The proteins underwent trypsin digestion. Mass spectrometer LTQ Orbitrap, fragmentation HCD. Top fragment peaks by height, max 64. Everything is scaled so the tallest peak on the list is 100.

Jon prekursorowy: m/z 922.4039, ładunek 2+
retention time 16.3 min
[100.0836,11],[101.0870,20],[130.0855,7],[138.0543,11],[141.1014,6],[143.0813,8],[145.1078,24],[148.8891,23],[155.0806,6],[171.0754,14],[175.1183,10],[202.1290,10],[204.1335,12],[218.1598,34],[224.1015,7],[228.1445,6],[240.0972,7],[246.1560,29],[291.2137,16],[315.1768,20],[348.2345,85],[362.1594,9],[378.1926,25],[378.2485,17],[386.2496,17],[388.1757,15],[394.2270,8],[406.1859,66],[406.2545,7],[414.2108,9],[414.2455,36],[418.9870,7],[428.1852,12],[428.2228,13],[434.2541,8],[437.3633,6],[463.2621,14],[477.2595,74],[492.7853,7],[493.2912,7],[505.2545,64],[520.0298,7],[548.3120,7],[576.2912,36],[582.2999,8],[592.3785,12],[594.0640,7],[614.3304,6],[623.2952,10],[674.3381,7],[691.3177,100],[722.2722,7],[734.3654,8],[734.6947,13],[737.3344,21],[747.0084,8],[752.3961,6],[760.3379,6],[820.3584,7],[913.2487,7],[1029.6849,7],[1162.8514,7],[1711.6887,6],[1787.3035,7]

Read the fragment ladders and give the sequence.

The 2+ precursor ion, m/z 922.4039, has neutral mass 1842.793 Da.

y series, C-terminal end first, starting from the mass of water plus a proton (19.018):
y1 291.2137: +272.1959 = K(+144.10)
y2 463.2621: +172.0484 = D(+57.02)
y3 623.2952: +160.0331 = C(+57.02)
y4 737.3344: +114.0392 = N
Gap from the last y ion to MH+: 1106.47 = a gap that this step does not resolve

Beginning at a proton (1.007), read the b ions from the N-terminus:
b1 246.1560: +245.1487 = T with the terminal +144.10
b2 406.1859: +160.0299 = C(+57.02)
b3 505.2545: +99.0686 = V
b4 576.2912: +71.0367 = A
b5 691.3177: +115.0265 = D
b6 820.3584: +129.0407 = E

From b 820.3584, y 737.3344 and the neutral mass: 287.12 = a gap consistent with T + W

These steps get as far as [iTRAQ4plex]-TC[Carbamidomethyl]VADE[287.12]NC[Carbamidomethyl]D[Carbamidomethyl]K[iTRAQ4plex], leaving the gaps open.

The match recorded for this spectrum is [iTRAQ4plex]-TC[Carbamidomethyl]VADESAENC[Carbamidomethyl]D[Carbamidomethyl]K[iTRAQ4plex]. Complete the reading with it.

- SAE: calculated 287.112, observed 287.12
The whole peptide comes to 1842.797 Da, against 1842.793 measured.

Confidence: 0.90
Assignments: 691.3177 [b5], 477.2595 [a3], 406.1859 [b2], 505.2545 [b3], 576.2912 [b4], 218.1598 [a1], 246.1560 [b1], 378.1926 [a2], 145.1078 [intact tag], 737.3344 [y4], 291.2137 [y1], 388.1757 [b2-H2O], 463.2621 [y2], 623.2952 [y3], 820.3584 [b6]